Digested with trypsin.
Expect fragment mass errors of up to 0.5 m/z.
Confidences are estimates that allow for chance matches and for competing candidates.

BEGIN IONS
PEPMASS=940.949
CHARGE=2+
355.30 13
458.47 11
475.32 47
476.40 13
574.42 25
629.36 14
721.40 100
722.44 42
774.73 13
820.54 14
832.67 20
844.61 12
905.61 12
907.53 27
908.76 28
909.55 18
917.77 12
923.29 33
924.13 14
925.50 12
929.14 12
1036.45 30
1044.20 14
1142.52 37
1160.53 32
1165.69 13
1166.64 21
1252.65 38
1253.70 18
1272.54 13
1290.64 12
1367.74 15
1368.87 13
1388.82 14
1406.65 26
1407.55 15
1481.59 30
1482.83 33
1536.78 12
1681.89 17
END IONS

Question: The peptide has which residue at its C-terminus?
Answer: Lysine (K)

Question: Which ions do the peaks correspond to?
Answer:
475.32 → y4+
574.42 → y5+ +V
721.40 → y6+ +F
820.54 → y7+ +V
907.53 → y8+ +S
1036.45 → y9+ +E
1165.69 → y10+ +E
1252.65 → y11+ +S
1367.74 → y12+ +D
1481.59 → y13+ +N
1681.89 → y15+ +SI
905.61 → y16++ +Q
629.36 → b6+
1160.53 → b11+
1406.65 → b13+ +FV
832.67 → y15-H2O++
1142.52 → b11-H2O+
1290.64 → b12-NH3+
476.40 → y4+ iso1
722.44 → y6+ iso1
1253.70 → y11+ iso1
1368.87 → y12+ iso1
1407.55 → b13+ iso1

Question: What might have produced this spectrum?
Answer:
1. AQSINDSEESVFVDNVK: confident

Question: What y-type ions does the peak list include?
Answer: y4, y5, y6, y7, y8, y9, y10, y11, y12, y13, y15 and y16.